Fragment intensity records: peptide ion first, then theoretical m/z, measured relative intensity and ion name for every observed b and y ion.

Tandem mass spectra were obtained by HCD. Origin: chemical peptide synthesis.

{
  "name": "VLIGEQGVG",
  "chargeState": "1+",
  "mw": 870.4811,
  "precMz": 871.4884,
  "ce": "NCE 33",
  "mz": [175.108, 213.160, 232.129, 326.244, 360.188, 383.265, 489.230, 512.308, 546.252, 640.366, 659.336, 697.388, 796.456],
  "intensity": [11, 100, 3, 15, 39, 25, 3, 21, 5, 11, 17, 40, 8],
  "annotation": ["y2", "b2", "y3", "b3", "y4", "b4", "y5", "b5", "y6", "b6", "y7", "b7", "b8"]
}

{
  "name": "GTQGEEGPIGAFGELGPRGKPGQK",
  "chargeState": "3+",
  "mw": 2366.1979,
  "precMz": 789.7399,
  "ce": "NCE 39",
  "mz": [147.113, 159.076, 275.171, 287.135, 332.193, 344.156, 429.246, 462.772, 473.199, 519.314, 557.341, 612.346, 614.362, 685.881, 721.399, 749.910, 806.452, 854.978, 867.516, 883.489, 924.537, 948.010, 1037.621, 1041.042, 1166.664, 1223.686, 1370.754, 1441.791, 1498.812, 1611.897],
  "intensity": [15, 29, 7, 13, 18, 23, 100, 4, 6, 8, 5, 9, 10, 22, 12, 48, 8, 15, 15, 12, 45, 3, 33, 3, 11, 52, 53, 16, 55, 6],
  "annotation": ["y1", "b2", "y2", "b3", "y3", "b4", "y4", "y9^2", "b5", "y10^2", "y5", "y12^2", "y6", "y13^2", "y14^2", "y15^2", "y16^2", "y17^2", "y8", "y18^2", "y9", "y19^2", "y10", "y21^2", "y11", "y12", "y13", "y14", "y15", "y16"]
}

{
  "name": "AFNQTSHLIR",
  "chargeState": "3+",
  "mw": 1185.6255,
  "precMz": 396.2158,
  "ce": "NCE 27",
  "mz": [175.119, 219.113, 269.677, 288.203, 313.193, 333.156, 363.716, 401.287, 427.746, 450.222, 484.767, 538.346, 558.301, 625.378, 726.426, 854.484, 968.527],
  "intensity": [21, 27, 11, 19, 9, 2, 13, 26, 13, 3, 100, 24, 24, 48, 76, 11, 1],
  "annotation": ["y1", "b2", "y4^2", "y2", "y5^2", "b3", "y6^2", "y3", "y7^2", "b8^2", "y8^2", "y4", "y9^2", "y5", "y6", "y7", "y8"]
}

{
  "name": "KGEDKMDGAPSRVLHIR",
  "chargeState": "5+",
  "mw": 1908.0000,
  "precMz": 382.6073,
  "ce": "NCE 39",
  "mz": [175.119, 186.124, 213.135, 269.677, 288.203, 315.166, 326.538, 350.217, 397.261, 425.262, 430.193, 431.192, 440.777, 489.304, 524.822, 538.346, 553.333, 558.288, 610.847, 637.414, 676.367],
  "intensity": [100, 2, 8, 1, 44, 5, 15, 4, 4, 29, 11, 2, 35, 93, 8, 18, 44, 7, 15, 16, 8],
  "annotation": ["y1", "b2", "y3^2", "y4^2", "y2", "b3", "y8^3", "y9^3", "y6^2", "y3", "b4", "b8^2", "y7^2", "y8^2", "y9^2", "y4", "y10^2", "b5", "y11^2", "y5", "y12^2"]
}

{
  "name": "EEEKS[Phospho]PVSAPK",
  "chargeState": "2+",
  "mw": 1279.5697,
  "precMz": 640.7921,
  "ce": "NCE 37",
  "mz": [147.113, 244.166, 259.092, 315.203, 388.135, 402.235, 447.228, 501.303, 511.750, 516.230, 576.271, 598.356, 765.354, 893.449, 1022.492],
  "intensity": [16, 100, 11, 15, 3, 23, 4, 2, 1, 3, 1, 38, 6, 5, 2],
  "annotation": ["y1", "y2", "b2", "y3", "b3", "y4", "y8^2", "y5", "y9^2", "b4", "y10^2", "y6", "y7", "y8", "y9"]
}

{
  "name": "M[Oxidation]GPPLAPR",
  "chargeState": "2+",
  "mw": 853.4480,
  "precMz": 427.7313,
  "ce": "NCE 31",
  "mz": [175.119, 205.064, 272.172, 277.176, 302.117, 325.703, 343.209, 456.293, 553.346, 650.398, 707.420],
  "intensity": [4, 14, 10, 28, 7, 57, 13, 13, 100, 40, 25],
  "annotation": ["y1", "b2", "y2", "y5^2", "b3", "y6^2", "y3", "y4", "y5", "y6", "y7"]
}